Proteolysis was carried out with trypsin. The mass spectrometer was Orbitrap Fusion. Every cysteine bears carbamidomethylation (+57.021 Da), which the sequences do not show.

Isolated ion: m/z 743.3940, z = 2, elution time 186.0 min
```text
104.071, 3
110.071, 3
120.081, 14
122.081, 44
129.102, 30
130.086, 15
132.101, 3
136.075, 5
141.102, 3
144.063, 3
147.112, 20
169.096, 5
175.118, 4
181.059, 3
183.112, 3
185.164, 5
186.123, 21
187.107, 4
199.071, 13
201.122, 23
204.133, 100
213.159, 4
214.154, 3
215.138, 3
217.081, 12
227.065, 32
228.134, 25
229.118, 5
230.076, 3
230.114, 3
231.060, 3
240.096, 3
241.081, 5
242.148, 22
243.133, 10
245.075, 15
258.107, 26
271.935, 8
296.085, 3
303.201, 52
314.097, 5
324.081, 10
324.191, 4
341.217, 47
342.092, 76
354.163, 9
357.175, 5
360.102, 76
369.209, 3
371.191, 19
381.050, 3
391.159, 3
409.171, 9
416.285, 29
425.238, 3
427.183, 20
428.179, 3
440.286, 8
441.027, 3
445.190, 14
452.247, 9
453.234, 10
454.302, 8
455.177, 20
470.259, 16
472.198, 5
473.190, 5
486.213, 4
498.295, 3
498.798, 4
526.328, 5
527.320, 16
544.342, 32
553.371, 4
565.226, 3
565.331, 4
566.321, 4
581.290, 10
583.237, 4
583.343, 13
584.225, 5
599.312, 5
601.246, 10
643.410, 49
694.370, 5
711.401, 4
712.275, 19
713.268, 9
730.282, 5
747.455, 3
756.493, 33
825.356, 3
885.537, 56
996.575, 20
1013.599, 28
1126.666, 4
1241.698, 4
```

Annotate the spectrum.
147.112,y1
204.133,y2
303.201,y3
416.285,y4
544.342,y5
643.410,y6
756.493,y7
885.537,y8
1013.599,y9
1241.698,y11
245.075,b2
360.102,b3
473.190,b4
601.246,b5
730.282,b6
129.102,y1-18
130.086,y1-17
186.123,y2-18
187.107,y2-17
527.320,y5-17
996.575,y9-17
498.295,y9-18(2+)
227.065,b2-18
342.092,b3-18
455.177,b4-18
583.237,b5-18
712.275,b6-18
825.356,b7-18
217.081,a2
445.190,a4
185.164,int(IV-28)
201.122,int(DL-28)
213.159,int(IV)
214.154,int(LQ-28)
215.138,int(EI-28)
228.134,int(VQ)
229.118,int(DL)
230.114,int(QE-28)
231.060,int(DD)
240.096,int(QE-18)
242.148,int(LQ)
243.133,int(EI)
258.107,int(QE)
341.217,int(IVQ)
357.175,int(DLQ)
371.191,int(LQE)
440.286,int(VQLV)
454.302,int(IVQL)
470.259,int(QEIV)
472.198,int(DDLQ)
486.213,int(DLQE)
498.798,y9-18(2+) iso1

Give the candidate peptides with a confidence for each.
EDDLQEIVQLVGK (0.99)

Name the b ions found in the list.
b2, b3, b4, b5 and b6.

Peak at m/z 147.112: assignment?
m/z 147.112 corresponds to y1, i.e. the last residue (K), charge 1+.